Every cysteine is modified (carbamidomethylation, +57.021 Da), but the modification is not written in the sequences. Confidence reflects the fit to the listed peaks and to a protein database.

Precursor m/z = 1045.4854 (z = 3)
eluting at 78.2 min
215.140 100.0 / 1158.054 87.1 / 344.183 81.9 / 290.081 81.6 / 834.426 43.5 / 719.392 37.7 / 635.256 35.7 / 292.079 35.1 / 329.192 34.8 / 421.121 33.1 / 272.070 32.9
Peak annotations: y3 = 329.192, y6 = 719.392, y7 = 834.426, b2 = 215.140, b3 = 344.183, internal EC-H2O = 272.070, internal EC = 290.081
Plausible peptides:
  TLECM[Oxidation]IAPTNEGGIYYTGPTDDFSRPGR (low, 60%)
Measured neutral mass: 3133.434 Da

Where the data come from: The sample was taken from Microbacterium sp. Protease used: trypsin. Instrument | Q Exactive HF.